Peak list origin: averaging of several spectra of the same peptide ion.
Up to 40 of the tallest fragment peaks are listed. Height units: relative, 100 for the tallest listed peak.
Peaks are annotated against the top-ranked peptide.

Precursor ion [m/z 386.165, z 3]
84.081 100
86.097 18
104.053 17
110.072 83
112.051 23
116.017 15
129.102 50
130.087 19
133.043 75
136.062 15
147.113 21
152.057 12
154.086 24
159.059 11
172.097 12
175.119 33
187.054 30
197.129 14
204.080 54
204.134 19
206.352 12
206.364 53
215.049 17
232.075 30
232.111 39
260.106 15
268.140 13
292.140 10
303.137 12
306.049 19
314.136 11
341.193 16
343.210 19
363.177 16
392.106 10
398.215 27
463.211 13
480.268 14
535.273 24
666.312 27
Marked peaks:
imm. K-NH3 84.081
imm. M 104.053
imm. H 110.072
y1-H2O 129.102
y1-NH3 130.087
a1 133.043
y1 147.113
a2 204.080
y2 204.134
b2 232.075
internal-C[+57.0215]V-CO 232.111
internal-C[+57.0215]V 260.106
y5(2+) 268.140
y3 341.193
b3 392.106
y4 398.215
y8(2+) 463.211
y5 535.273
y6 666.312
Match: C[+57.0215]AC[+57.0215]VMHGHGK, probability 0.99
Mods: carbamidomethylation on C1 and carbamidomethylation on C3 | Molecular formula: C45H73N17O13S3 | Monoisotopic mass: 1155.4736 Da | Explained intensity: 63% | Bonds covered: 8 of 9 | From protein: Ribosome rescue factor SmrB (smrB, P0A8B2) | Residues: 126-135

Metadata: The sample was taken from Escherichia coli. Fragmentation by HCD.